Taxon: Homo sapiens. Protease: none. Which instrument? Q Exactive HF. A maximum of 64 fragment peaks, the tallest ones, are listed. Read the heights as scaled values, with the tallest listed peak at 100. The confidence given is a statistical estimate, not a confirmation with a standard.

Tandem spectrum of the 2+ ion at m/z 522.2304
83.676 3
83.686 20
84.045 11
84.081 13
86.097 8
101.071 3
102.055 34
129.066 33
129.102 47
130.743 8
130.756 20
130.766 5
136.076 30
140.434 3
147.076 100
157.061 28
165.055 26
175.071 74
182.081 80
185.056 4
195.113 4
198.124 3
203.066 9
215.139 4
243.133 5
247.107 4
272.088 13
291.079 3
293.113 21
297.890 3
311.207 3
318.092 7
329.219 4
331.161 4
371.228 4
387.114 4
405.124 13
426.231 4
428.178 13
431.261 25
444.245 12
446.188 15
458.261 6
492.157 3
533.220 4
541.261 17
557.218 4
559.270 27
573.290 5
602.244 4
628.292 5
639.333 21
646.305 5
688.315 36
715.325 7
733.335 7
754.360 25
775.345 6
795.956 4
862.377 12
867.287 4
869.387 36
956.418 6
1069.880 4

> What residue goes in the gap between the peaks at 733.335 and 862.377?
They sit 129.042 apart, and that matches glutamate (E) (residue mass 129.043).

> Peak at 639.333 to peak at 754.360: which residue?
The peaks are 115.027 apart, matching aspartate (D) with residue mass 115.027.

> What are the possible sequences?
SSDDSKLEY - 99%

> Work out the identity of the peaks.
84.045 -> imm(E-H2O) | 84.081 -> imm(K-NH3) | 86.097 -> imm(L/I) | 102.055 -> imm(E) | 136.076 -> imm(Y) | 147.076 -> a2 | 157.061 -> b2-H2O | 175.071 -> b2 | 182.081 -> y1 | 185.056 -> internal SD-H2O | 203.066 -> internal SD | 215.139 -> internal LE-CO | 243.133 -> internal LE | 272.088 -> b3-H2O | 293.113 -> y2-H2O | 311.207 -> internal SKL-H2O | 318.092 -> internal SDD | 329.219 -> internal SKL | 331.161 -> internal DSK | 371.228 -> internal KLE | 387.114 -> b4-H2O | 405.124 -> b4 | 444.245 -> internal DSKL | 446.188 -> internal DDSK | 458.261 -> internal SKLE | 492.157 -> b5 | 602.244 -> b6-H2O | 639.333 -> y5 | 715.325 -> b7-H2O | 733.335 -> b7 | 754.360 -> y6 | 862.377 -> b8 | 869.387 -> y7 | 956.418 -> y8

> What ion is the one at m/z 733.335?
The m/z 733.335 peak is b7, meaning the first 7 residues (SSDDSKL), charge 1+.

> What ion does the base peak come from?
m/z 147.076 is a2: the first 2 residues (SS), charge 1+, minus CO.

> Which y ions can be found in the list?
y1, y5, y6, y7 and y8.